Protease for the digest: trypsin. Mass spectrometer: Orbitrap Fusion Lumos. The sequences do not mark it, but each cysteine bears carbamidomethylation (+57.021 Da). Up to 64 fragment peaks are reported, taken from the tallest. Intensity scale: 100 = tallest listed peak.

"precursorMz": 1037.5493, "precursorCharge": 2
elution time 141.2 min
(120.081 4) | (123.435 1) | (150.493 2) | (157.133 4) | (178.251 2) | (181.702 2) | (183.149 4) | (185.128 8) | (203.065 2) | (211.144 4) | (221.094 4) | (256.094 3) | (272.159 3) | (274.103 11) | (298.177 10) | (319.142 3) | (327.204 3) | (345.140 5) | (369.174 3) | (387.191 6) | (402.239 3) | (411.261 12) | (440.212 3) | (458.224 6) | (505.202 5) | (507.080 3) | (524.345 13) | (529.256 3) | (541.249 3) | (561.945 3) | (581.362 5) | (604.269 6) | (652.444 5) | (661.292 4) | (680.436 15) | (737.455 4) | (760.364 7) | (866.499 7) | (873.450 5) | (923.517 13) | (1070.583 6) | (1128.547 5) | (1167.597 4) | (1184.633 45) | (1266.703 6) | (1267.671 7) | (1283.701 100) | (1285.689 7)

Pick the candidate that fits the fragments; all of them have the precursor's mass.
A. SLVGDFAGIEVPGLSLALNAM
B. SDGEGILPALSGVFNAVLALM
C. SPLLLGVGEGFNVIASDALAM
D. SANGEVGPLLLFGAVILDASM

Choice C, SPLLLGVGEGFNVIASDALAM. Series b and y, matched ions: 1 for A, 1 for B, 12 for C and 0 for D.

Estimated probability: 0.99
Marked peaks:
1283.701	b13
1184.633	b12
680.436	b7
524.345	b5
923.517	b10
411.261	b4
274.103	internal-ASD
298.177	b3
185.128	internal-IA
866.499	b9
387.191	internal-IASD
1070.583	b11
652.444	a7
345.140	internal-ASDA
581.362	b6
1167.597	b12-17
157.133	internal-IA-28
211.144	internal-PL
737.455	b8
221.094	y2
120.081	Imm-F
183.149	internal-PL-28
256.094	internal-ASD-18
327.204	internal-NVI
319.142	internal-GFN
272.159	internal-IAS
203.065	internal-SD